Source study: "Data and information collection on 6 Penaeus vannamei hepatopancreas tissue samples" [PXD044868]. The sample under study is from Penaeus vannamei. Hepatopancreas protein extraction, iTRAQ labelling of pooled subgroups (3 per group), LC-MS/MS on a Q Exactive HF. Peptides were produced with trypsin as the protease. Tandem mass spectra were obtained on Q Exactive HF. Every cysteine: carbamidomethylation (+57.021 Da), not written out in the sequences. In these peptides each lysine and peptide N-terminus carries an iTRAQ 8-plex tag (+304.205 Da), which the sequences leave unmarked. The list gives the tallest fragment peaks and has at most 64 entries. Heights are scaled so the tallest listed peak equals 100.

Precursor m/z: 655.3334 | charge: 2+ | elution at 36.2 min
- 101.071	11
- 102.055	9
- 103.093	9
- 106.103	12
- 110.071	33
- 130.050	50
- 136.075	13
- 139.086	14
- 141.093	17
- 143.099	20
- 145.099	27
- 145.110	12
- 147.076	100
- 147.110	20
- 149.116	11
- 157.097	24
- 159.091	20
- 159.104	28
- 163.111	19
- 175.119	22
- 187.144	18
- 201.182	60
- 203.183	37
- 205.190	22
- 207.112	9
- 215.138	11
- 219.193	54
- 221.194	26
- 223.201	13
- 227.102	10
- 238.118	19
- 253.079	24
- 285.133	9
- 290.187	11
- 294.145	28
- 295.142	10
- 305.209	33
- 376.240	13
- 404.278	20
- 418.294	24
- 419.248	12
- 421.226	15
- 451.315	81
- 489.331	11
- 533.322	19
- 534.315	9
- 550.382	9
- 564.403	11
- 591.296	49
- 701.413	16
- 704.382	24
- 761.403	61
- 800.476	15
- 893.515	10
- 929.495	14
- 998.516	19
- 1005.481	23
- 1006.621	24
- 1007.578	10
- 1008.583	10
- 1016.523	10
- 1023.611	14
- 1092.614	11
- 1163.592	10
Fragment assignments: 147.076 y1 +Q, 294.145 y2 +F, 419.248 b1 +N, 591.296 b3 +GD, 704.382 b4 +L, 761.403 b5 +G, 929.495 b7 +PA, 1016.523 b8 +S, 1163.592 b9 +F, 130.050 y1-NH3, 998.516 b8-H2O, 101.071 imm Q, 305.209 cleaved tag
Proposed peptide: NGDLGPASFQ (99%)
Modifications: only the fixed ones
Error: -7.2 ppm
Bonds covered: 7 of 9
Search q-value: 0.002
Precursor neutral mass: 1308.652 Da
Termini: one end was not made by the enzyme